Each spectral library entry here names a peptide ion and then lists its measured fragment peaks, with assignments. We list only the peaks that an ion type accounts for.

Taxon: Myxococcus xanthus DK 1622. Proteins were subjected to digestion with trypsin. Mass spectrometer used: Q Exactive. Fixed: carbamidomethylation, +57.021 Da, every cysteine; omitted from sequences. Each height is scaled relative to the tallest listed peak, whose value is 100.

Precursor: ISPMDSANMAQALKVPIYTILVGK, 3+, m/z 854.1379
{186.124, 8} <y2-H2O>
{201.124, 28} <b2>
{204.134, 38} <y2>
{303.202, 22} <y3>
{344.127, 40} <PMD internal>
{416.288, 21} <y4>
{431.160, 13} <SPMD internal>
{502.315, 6} <y9++>
{588.336, 6} <PIYTI internal>
{701.422, 18} <PIYTIL internal>
{787.432, 39} <y22+++>
{793.484, 8} <y7>
{1003.620, 100} <y9>
{1009.081, 7} <y19++>
{1102.691, 29} <y10>
{1132.111, 19} <y21++>
{1180.641, 13} <y22++>
{1181.147, 27} <y22++ iso1>
{1230.783, 14} <y11>
{1343.857, 6} <y12>
Estimated confidence: 99%

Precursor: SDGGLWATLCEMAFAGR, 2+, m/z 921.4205
{159.092, 65} <Imm-W>
{171.113, 6} <GL internal>
{175.119, 24} <y1>
{197.129, 20} <TL-H2O internal>
{215.139, 17} <TL internal>
{228.134, 12} <GGL internal>
{232.140, 15} <y2>
{299.098, 19} <b4-H2O>
{303.178, 26} <y3>
{317.108, 24} <b4>
{402.199, 28} <a5>
{412.181, 19} <b5-H2O>
{430.195, 21} <b5>
{450.244, 17} <y4>
{521.284, 11} <y5>
{598.260, 10} <b6-H2O>
{616.275, 13} <b6>
{652.326, 19} <y6>
{687.311, 6} <b7>
{781.369, 16} <y7>
{941.396, 54} <y8>
{1054.483, 41} <y9>
{1155.530, 87} <y10>
{1208.557, 13} <y11-H2O>
{1226.564, 100} <y11>
{1412.645, 62} <y12>
Estimated confidence: 99%

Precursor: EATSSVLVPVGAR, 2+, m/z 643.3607
{102.055, 6} <a1>
{112.087, 10} <Imm-R-NH3>
{158.092, 13} <y1-NH3>
{161.092, 5} <TS-CO internal>
{171.077, 11} <TS-H2O internal>
{173.092, 21} <a2>
{175.119, 39} <y1>
{183.076, 7} <b2-H2O>
{189.086, 5} <TS internal>
{201.087, 25} <b2>
{254.149, 5} <PVG internal>
{284.124, 20} <b3-H2O>
{371.156, 6} <b4-H2O>
{458.189, 4} <b5-H2O>
{482.268, 11} <y5-NH3>
{499.298, 100} <y5>
{557.252, 10} <b6-H2O>
{598.370, 37} <y6>
{711.450, 85} <y7>
{810.516, 32} <y8>
{897.551, 23} <y9>
{984.587, 23} <y10>
{1085.616, 5} <y11>
Estimated confidence: 99%

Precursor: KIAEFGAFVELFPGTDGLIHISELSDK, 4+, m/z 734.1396
{201.086, 4} <AE internal>
{215.139, 4} <EL-CO internal>
{227.176, 5} <LI internal>
{229.118, 5} <VE internal>
{243.135, 4} <EL internal>
{262.141, 4} <y2>
{349.169, 9} <y3>
{371.155, 19} <PGTD internal>
{442.268, 3} <b4>
{462.255, 9} <y4>
{482.269, 3} <b9++>
{527.943, 19} <y15+++>
{541.262, 6} <PGTDGL internal>
{546.798, 3} <b10++>
{678.328, 20} <y6>
{714.385, 3} <y13++>
{717.392, 14} <b7>
{742.880, 10} <y14++>
{782.404, 17} <y22+++>
{791.409, 100} <y7>
{864.465, 30} <b8>
{864.945, 16} <y16++>
{881.450, 10} <b17-H2O++>
{928.478, 27} <y8>
{937.991, 4} <b18-H2O++>
{963.530, 15} <b9>
{1041.555, 10} <y9>
{1092.572, 42} <b10>
{1205.655, 25} <b11>
{1211.666, 6} <y11>
Estimated confidence: 99%